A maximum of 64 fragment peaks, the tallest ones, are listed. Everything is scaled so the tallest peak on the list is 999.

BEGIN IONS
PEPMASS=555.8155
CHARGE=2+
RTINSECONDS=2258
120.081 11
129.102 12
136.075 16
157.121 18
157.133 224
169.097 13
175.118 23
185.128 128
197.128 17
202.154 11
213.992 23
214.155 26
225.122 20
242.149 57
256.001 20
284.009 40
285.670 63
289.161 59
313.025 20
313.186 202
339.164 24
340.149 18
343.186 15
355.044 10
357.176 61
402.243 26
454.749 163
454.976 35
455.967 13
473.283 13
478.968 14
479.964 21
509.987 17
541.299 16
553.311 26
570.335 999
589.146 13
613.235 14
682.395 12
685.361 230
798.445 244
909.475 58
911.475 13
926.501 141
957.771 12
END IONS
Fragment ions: {"175.118": "y1", "289.161": "y2", "402.243": "y3", "473.283": "y4", "570.335": "y5", "285.670": "y5(2+)", "685.361": "y6", "343.186": "y6(2+)", "798.445": "y7", "926.501": "y8", "185.128": "b2", "313.186": "b3", "541.299": "b5", "553.311": "y5-17", "909.475": "y8-17", "454.749": "y8-18(2+)", "157.133": "a2", "169.097": "internal PA", "214.155": "internal LQ-28", "242.149": "internal LQ", "357.176": "internal QLD"}
Suggested sequence: ALQLDPALNR
Posterior probability: 0.99
Close rivals: none close
Modifications: none | Chemical formula: C48H83N15O15 | Calculated mass: 1109.6193 Da | Cleavages seen: 8 of 9 | Taxon: Homo sapiens

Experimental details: The sample derives from Homo sapiens. Acquired with HCD fragmentation.